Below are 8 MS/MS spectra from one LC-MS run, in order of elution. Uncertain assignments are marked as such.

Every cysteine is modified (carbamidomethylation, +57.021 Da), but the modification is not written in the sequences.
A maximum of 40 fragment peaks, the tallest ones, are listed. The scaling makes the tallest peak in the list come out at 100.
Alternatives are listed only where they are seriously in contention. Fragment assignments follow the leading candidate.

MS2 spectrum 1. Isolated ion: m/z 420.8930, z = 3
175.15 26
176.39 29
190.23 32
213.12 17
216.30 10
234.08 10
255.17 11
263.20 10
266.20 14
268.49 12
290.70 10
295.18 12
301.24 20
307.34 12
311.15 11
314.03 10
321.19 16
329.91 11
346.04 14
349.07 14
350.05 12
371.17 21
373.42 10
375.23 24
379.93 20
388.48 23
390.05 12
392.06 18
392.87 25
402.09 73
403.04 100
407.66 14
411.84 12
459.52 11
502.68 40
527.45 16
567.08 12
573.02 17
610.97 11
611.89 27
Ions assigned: no assignments
Top hit: unassigned

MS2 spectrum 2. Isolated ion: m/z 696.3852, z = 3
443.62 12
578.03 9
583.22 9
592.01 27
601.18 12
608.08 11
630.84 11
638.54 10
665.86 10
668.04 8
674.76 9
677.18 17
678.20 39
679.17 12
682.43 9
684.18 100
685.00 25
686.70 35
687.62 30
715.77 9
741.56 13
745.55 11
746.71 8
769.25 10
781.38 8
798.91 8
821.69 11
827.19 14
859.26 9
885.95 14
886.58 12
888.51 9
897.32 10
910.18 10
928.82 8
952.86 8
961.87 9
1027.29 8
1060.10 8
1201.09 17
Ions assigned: no assignments
Top hit: unassigned

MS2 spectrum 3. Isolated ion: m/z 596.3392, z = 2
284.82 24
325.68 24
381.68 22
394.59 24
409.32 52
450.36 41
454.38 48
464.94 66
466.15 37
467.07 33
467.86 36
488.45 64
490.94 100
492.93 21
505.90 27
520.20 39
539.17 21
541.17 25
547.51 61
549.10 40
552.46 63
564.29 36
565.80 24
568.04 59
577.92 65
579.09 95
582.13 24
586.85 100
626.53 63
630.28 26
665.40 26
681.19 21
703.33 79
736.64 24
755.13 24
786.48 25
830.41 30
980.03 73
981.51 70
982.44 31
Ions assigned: no assignments
Top hit: no confident match

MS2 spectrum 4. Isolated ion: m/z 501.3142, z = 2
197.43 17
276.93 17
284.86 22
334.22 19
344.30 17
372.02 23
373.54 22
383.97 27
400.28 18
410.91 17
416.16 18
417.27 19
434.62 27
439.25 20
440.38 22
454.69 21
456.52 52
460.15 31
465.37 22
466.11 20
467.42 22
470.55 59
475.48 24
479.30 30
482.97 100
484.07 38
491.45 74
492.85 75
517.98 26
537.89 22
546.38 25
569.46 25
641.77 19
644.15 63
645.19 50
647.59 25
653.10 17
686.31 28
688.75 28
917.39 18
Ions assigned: no assignments
Top hit: no reliable match

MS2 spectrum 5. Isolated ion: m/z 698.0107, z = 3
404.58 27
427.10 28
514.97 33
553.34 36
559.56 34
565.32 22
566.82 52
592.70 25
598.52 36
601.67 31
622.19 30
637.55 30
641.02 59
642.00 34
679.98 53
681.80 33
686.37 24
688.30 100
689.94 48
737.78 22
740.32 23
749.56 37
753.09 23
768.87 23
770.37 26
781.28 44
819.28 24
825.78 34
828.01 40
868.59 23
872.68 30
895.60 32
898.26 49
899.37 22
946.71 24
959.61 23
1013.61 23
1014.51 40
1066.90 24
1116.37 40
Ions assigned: no assignments
Top hit: none found

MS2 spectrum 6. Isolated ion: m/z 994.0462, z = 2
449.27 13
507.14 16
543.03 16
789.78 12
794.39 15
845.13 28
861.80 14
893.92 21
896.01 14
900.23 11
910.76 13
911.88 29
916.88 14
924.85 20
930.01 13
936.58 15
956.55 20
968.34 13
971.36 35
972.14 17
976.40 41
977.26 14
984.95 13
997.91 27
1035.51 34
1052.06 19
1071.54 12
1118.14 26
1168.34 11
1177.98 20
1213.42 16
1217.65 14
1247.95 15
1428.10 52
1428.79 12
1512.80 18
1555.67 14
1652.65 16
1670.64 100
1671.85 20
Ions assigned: b_6-NH3 at 543.03; y_17++ at 893.92; parent-H2O++ at 984.95; y_11 at 1217.65; y_13 at 1428.10; b_15 at 1555.67; b_16-H2O at 1652.65; b_16 at 1670.64
Top hit: SLGSNTPINMVRATIDGLK (confidence 90%)
Elemental formula: C84H147N25O28S; Mass error: +10.6 ppm; Matched intensity: 29%; Cleavages seen: 5 of 18; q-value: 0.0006; Organism: Trichococcus patagoniensis; Order not fixed by the main ion series: S1-L2, G3-T6, P7-I8, N9-I15, G17-K19

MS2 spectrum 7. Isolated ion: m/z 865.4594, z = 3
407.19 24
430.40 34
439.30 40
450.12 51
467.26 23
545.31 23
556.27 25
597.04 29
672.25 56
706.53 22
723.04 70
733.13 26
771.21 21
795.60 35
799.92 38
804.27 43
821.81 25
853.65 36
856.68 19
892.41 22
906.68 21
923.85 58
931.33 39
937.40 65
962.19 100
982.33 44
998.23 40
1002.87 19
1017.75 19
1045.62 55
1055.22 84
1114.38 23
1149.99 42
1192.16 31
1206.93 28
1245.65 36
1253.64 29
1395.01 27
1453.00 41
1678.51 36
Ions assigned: no assignments
Top hit: not identified

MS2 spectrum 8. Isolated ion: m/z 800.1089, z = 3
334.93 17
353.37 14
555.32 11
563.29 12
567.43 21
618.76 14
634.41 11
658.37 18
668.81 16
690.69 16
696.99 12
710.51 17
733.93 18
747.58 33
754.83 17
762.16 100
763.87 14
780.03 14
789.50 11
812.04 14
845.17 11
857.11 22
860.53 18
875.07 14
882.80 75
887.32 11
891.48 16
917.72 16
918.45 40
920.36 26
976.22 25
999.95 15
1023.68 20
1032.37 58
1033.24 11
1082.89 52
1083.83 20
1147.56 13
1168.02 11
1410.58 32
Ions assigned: y_5 at 563.29; y_6 at 634.41; y_13++ at 658.37; b_16-H2O++ at 696.99; y_7 at 747.58; b_17++ at 762.16; b_20++ at 882.80; b_21++ at 918.45; b_22++ at 976.22; b_23-H2O++ at 1023.68; b_23++ at 1032.37; b_24++ at 1082.89; b_16 at 1410.58
Top hit: SGSGVSAGGPVRAVVELAGIADITSK (confidence 90%)
Elemental formula: C102H176N30O36; Mass error: +7.7 ppm; Matched intensity: 54%; Cleavages seen: 9 of 25; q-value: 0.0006; Organism: Trichococcus patagoniensis; Order not fixed by the main ion series: S1-A13, V14-E16, A18-G19, S25-K26

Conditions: This sample is of Trichococcus patagoniensis origin. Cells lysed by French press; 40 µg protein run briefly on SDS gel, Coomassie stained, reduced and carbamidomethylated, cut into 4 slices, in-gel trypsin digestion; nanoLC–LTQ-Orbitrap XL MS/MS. Recorded for this sample: strain: DSM 18806T; material: cells; treatment: growth at 0 °C; extract: French press lysate, in-gel tryptic digest; fraction: gel slice d. The proteins were cleaved with trypsin. The data were collected using CID fragmentation. MS2 resolution: low (0.5 m/z tolerance).